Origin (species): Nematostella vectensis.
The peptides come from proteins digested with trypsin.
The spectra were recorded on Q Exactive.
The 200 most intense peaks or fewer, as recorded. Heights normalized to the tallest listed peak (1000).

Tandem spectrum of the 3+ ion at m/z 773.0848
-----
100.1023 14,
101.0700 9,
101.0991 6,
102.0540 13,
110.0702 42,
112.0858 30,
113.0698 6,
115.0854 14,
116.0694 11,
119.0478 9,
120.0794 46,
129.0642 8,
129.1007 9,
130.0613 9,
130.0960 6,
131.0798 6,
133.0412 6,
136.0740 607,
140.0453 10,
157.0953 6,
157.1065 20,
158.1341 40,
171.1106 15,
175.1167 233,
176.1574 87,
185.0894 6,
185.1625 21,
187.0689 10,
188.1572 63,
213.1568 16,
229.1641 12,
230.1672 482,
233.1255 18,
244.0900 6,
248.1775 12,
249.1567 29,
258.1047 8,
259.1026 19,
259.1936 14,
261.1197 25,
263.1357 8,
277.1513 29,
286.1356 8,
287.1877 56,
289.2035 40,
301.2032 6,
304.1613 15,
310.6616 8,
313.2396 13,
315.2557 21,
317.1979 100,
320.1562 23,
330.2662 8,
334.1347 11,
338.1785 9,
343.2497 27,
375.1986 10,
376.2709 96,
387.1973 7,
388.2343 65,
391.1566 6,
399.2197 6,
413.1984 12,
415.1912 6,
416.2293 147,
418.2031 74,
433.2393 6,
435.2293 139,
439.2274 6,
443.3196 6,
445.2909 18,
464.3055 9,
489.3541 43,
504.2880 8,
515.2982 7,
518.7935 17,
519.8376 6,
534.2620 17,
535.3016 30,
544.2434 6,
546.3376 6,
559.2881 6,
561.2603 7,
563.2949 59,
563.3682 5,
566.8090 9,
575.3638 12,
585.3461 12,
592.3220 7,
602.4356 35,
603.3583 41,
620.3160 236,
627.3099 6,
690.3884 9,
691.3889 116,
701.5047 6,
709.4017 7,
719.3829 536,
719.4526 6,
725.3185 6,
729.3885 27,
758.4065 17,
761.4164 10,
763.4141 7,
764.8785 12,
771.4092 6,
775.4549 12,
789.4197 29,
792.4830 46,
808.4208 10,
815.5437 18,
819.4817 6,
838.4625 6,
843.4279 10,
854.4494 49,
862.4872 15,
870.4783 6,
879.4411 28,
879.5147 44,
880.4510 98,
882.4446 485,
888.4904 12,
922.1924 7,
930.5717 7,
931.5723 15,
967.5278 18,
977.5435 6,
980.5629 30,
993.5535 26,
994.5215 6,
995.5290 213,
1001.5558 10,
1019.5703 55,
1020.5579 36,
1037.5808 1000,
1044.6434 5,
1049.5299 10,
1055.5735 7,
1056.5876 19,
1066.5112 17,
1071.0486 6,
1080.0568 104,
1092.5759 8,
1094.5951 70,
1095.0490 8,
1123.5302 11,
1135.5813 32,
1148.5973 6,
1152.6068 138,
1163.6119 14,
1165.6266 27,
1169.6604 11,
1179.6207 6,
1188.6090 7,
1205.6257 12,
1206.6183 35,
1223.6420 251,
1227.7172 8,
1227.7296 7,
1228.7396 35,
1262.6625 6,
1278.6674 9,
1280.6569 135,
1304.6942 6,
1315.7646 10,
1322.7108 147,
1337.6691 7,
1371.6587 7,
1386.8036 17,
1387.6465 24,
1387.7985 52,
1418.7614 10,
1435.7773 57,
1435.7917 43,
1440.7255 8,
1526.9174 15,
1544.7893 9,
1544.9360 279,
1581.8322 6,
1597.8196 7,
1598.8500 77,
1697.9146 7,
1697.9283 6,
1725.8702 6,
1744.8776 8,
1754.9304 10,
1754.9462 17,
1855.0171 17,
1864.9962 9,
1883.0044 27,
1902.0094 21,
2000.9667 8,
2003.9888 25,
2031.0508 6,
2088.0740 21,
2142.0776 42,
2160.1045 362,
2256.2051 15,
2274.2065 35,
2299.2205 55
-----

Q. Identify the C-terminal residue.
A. Arginine, symbol R.

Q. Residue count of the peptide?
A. A total of 17 residues.

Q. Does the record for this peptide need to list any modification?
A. Yes, it has a TMT 6/10/11-plex tag on the N-terminus and a TMT 6/10/11-plex tag on K14.

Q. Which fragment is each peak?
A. Imm-E at 102.0540, Imm-R-17 at 112.0858, Imm-F at 120.0794, int. GV-28 at 129.1007, Imm-Y at 136.0740, int. GV at 157.0953, y1-18 at 157.1065, int. VA at 171.1106, y1 at 175.1167, int. LV-28 at 185.1625, int. AD at 187.0689, int. LV at 213.1568, tag ion at 230.1672, int. PY-28 at 233.1255, int. ADG at 244.0900, int. YL-28 at 249.1567, a1 at 259.1936, int. PY at 261.1197, int. VY at 263.1357, int. YL at 277.1513, int. VAD at 286.1356, b1 at 287.1877, int. FGV at 304.1613, int. GVY at 320.1562, int. EFG at 334.1347, y2 at 338.1785, a2 at 388.2343, int. LVAD at 399.2197, b2 at 416.2293, y3-17 at 418.2031, int. GVYL at 433.2393, y3 at 435.2293, int. SK(tmt) at 445.2909, a3 at 535.3016, int. TSK(tmt) at 546.3376, b3 at 563.2949, a4 at 592.3220, int. GTSK(tmt) at 603.3583, b4 at 620.3160, a5 at 691.3889, y11-18(2+) at 709.4017, b5 at 719.3829, y4-17 at 775.4549, y4 at 792.4830, a6 at 854.4494, y5-17 at 862.4872, y5 at 879.5147, b6 at 882.4446, a7 at 967.5278, y6 at 980.5629, b7 at 995.5290, y7-18 at 1019.5703, y7-17 at 1020.5579, y7 at 1037.5808, b8 at 1094.5951, y8-17 at 1135.5813, y8 at 1152.6068, b9 at 1165.6266, y9-18 at 1205.6257, y9-17 at 1206.6183, y9 at 1223.6420, b10 at 1280.6569, y10-18 at 1304.6942, y10 at 1322.7108, b11 at 1337.6691, y11-17 at 1418.7614, y11 at 1435.7917, y12-17 at 1581.8322, y12 at 1598.8500, y13 at 1697.9146, y14 at 1754.9462, a14 at 1855.0171, b14-18 at 1864.9962, b14 at 1883.0044, y15 at 1902.0094, y16 at 2031.0508

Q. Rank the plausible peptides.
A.
  (tmt)-GEFGVYLVADGTSK(tmt)PYR (0.99)